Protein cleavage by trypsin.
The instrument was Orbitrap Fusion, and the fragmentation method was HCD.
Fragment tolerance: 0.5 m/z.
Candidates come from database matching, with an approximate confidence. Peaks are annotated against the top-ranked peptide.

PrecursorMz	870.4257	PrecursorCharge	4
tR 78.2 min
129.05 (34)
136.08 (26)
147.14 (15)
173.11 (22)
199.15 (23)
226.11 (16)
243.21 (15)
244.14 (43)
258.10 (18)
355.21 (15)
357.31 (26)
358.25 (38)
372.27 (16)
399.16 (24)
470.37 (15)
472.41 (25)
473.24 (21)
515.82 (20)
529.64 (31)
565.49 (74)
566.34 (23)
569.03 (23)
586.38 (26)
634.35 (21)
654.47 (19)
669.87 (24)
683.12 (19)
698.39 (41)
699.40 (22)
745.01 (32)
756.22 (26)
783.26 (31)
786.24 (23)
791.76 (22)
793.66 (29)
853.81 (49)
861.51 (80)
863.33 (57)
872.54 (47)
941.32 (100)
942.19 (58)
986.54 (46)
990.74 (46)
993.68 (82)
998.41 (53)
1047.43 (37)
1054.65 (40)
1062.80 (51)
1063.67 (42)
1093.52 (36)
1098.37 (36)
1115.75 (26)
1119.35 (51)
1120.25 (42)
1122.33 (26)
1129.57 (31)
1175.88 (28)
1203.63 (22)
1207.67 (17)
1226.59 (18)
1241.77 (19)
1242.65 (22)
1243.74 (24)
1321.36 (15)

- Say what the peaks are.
  147.14 → y1 +K
244.14 → y2 +P
372.27 → y3 +Q
243.21 → y4^2+ +L
586.38 → y5 +T
941.32 → y16^2+
998.41 → y17^2+ +N
1062.80 → y18^2+ +E
1119.35 → y19^2+ +I
1175.88 → y20^2+ +L
1122.33 → y28^3+
399.16 → b3 +NHM[+15.9949]
698.39 → b5 +WI
529.64 → b8^2+ +FVN
1129.57 → b9 +A
565.49 → b9^2+
1242.65 → b10 +L
129.05 → y1-18
226.11 → y2-18
355.21 → y3-17
699.40 → b5 isotope

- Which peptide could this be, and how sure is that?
  - NHM[+15.9949]WIFVNALIENPTFDSQTKENM[+15.9949]TLQPK	secure

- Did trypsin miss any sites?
  Yes: after K21 (1 in all).

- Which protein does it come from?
  DNA topoisomerase 2-alpha (TOP2A, P11388), residues 358 to 386.

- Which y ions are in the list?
  y1, y2, y3, y4, y5, y16, y17, y18, y19, y20 and y28.

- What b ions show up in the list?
  b3, b5, b8, b9 and b10.